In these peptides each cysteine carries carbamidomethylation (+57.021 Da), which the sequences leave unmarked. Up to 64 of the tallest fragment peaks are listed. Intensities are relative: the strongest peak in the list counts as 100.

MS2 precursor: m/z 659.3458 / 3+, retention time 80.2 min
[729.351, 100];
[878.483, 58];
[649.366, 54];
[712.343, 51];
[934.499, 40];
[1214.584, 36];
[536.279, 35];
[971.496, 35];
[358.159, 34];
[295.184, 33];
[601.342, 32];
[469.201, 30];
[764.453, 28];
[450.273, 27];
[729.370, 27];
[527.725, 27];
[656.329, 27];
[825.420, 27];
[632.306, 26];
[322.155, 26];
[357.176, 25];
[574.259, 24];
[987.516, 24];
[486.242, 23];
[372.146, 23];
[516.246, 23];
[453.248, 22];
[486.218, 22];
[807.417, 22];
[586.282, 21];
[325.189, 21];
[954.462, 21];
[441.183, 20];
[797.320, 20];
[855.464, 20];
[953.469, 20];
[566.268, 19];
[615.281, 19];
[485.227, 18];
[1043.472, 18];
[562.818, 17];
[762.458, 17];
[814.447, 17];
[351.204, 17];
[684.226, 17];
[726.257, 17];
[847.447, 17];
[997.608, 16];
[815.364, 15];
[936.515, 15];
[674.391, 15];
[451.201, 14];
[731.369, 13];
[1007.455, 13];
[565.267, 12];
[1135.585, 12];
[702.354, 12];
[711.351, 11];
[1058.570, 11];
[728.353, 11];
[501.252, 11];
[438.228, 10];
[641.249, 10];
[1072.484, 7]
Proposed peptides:
1. QNPIEFIEAGDIGAAVGFK | probable, 90%
Modified residues: none
Calculated mass: 1975.0051 Da
Share of listed intensity explained: 39%
Taxon: Flavobacterium johnsoniae
Marked peaks: b6 at 729.351 | y7 at 649.366 | b6-NH3 at 712.343 | y10 at 934.499 | b11 at 1214.584 | b8 at 971.496 | y4 at 450.273 | b7-NH3 at 825.420 | b3-H2O at 322.155 | AGDI internal at 357.176 | y11-H2O at 987.516 | b4 at 453.248 | y7²⁺ at 325.189 | b8-NH3 at 954.462 | b8-H2O at 953.469 | y8 at 762.458 | y3 at 351.204 | b5-NH3 at 565.267 | b6-H2O at 711.351

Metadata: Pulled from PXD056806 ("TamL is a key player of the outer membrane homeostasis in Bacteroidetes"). Sample organism: Flavobacterium johnsoniae. Conditions of this sample: medium: CYE medium. Proteolytic enzyme: trypsin. The spectra were recorded on timsTOF Pro.